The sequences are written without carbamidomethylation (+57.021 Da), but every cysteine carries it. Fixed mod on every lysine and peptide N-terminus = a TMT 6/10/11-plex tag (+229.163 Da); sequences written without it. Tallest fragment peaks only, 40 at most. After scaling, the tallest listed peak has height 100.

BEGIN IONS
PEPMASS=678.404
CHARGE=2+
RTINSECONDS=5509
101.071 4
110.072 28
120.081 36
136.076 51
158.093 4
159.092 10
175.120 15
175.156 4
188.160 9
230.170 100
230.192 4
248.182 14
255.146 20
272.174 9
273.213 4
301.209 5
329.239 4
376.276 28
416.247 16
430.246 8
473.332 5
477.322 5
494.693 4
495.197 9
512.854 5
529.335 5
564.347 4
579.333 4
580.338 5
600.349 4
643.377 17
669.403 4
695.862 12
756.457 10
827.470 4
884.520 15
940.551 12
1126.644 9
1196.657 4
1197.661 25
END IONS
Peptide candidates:
1) WLNIQLSPR: confident, 99%
Molecular formula: C60[13C]4H103N16[15N]O15; Theoretical neutral mass: 1354.7924 Da; Explained intensity: 46%; Cleavages seen: 7 of 8; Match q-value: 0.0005; Precursor neutral mass: 1354.793 Da; Stretches of unproven order: L6-S7
Assignments: 230.170: tag ion; 255.146: y2-NH3; 643.377: b3; 416.247: b1; 175.120: y1; 884.520: b5; 940.551: y8; 159.092: imm W; 756.457: b4; 272.174: y2; 529.335: b2; 827.470: y7; 600.349: y5; 158.093: y1-NH3; 101.071: imm Q; 669.403: prec-H2O^2

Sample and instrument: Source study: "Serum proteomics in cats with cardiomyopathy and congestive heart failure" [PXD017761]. The sample was prepared from Felis catus. Conditions of this sample: material: serum. The protease here was trypsin. What were the spectra measured on? Q Exactive.